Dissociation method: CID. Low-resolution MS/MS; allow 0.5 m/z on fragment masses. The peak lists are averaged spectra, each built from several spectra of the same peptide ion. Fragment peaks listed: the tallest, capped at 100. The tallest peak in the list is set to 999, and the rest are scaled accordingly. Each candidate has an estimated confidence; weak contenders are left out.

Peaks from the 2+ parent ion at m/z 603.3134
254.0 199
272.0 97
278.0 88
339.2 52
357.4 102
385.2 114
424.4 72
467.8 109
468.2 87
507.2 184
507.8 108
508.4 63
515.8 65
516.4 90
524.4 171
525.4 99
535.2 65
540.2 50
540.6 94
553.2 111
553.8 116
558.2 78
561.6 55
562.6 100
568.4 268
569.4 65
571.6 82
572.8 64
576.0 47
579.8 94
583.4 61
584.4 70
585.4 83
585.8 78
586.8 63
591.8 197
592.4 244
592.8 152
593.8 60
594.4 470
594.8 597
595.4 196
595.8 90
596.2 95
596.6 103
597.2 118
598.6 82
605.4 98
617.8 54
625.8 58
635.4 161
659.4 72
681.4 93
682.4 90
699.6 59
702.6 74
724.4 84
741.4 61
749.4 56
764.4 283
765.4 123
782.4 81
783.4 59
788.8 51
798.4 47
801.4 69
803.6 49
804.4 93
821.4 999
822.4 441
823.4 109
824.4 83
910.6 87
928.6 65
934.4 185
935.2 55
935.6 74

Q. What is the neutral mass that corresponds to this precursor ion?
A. (m/z − 1.00728) × 2 = 1204.612 Da.

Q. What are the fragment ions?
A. y2 at 278.0, y4 at 507.2, y5 at 635.4, y6 at 764.4, y7 at 821.4, y8 at 934.4, y8 2+ at 467.8, y9 2+ at 524.4, b3 at 272.0, b4 at 385.2, b9 at 928.6, b6-H2O at 553.2, b7-H2O at 681.4, b8-H2O at 782.4, precursor-H2O 2+ at 594.4, y6 iso1 at 765.4, y7 iso1 at 822.4

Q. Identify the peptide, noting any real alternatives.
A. GTLIGEQTQMK 99%

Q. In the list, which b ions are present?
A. b3, b4 and b9.

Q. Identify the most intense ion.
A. m/z 821.4 corresponds to y7, i.e. the last 7 residues (GEQTQMK), charge 1+.

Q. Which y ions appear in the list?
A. y2, y4, y5, y6, y7, y8 and y9.

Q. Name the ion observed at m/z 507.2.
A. m/z 507.2, ion y4, the last 4 residues (TQMK), charge 1+.